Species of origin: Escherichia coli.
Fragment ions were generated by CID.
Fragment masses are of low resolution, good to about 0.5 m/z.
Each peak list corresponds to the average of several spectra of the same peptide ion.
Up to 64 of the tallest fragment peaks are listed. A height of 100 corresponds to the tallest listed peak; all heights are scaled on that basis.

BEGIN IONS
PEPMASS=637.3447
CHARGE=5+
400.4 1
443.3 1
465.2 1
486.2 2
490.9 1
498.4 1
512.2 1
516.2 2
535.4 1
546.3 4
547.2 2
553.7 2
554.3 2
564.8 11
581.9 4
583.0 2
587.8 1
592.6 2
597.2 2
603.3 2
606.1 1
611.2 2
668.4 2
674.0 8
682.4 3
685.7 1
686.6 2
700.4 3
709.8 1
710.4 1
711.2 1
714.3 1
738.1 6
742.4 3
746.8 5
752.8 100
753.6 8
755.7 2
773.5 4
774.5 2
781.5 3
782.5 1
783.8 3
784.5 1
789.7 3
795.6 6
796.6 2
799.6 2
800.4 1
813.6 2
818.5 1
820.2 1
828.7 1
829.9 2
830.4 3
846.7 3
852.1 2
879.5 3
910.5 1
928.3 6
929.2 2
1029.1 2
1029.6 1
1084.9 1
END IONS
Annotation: y10++ 546.3, y11++ +A 581.9, y13++ +AL 674.0, y14++ +Q 738.1, y15++ +A 773.5, y16++ +I 829.9, y22+++ 752.8, b7 700.4, b8 +V 799.6, b7-H2O 682.4, b8-H2O 781.5, b8-H2O isotope 782.5, b8 isotope 800.4
Leading candidate: TDLISVAVEPTDSPVIAQALAGEEIKPGPHK 0.90
Modifications: none
Intensity explained: 55%
Order not fixed by the main ion series: T1-A7, P10-V15, A19-L20, G22-K31